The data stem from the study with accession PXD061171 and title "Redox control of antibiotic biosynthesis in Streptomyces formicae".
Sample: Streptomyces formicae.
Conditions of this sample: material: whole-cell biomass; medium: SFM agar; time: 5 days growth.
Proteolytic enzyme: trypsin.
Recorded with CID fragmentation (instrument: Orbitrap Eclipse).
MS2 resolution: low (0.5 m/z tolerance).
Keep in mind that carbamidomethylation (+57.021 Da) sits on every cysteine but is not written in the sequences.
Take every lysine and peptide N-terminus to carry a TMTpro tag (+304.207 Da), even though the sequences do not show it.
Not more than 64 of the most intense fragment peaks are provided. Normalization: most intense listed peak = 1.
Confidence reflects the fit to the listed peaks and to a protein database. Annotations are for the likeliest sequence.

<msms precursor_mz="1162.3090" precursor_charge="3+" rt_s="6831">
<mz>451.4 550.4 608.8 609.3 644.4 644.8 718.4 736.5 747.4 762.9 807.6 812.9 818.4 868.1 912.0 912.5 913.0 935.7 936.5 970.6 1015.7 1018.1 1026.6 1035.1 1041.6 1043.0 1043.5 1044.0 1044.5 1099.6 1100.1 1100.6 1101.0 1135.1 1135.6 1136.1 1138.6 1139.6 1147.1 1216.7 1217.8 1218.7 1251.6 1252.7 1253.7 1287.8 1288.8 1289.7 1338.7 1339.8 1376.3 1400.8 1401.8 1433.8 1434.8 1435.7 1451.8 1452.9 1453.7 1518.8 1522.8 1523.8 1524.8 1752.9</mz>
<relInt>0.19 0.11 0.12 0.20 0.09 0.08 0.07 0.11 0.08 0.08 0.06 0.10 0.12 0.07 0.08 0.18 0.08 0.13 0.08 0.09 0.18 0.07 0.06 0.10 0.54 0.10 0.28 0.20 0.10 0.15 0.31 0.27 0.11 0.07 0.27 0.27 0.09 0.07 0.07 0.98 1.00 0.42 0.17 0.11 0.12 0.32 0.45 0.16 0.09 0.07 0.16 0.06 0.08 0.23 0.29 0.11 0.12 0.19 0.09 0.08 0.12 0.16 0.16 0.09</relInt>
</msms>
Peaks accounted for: 451.4 (y1), 550.4 (y2), 608.8 (y9^2), 644.4 (y10^2), 718.4 (y4-18), 736.5 (y4), 807.6 (y5), 912.5 (b14^2), 935.7 (y6), 1018.1 (y17^2), 1043.5 (b16^2), 1100.1 (b17^2), 1135.6 (b18^2), 1138.6 (b7), 1139.6 (b7 M+1), 1216.7 (y9), 1251.6 (b8), 1252.7 (b8 M+1), 1287.8 (y10), 1338.7 (b9), 1400.8 (y11), 1433.8 (b10-18), 1451.8 (b10), 1452.9 (y25^2), 1522.8 (b11)
Suggested sequence: LYEADELLSIATQADFLAPLAQAGEVK 99%
Modifications: only the fixed ones
Molecular formula: C146[13C]14H256N32[15N]4O49
Error: +1.5 ppm
Cleavages seen: 15 of 26
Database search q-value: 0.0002
Protein match: Putative secreted solute-binding protein (KY5_3679c, A0A291QB37)
Precursor neutral mass: 3483.905 Da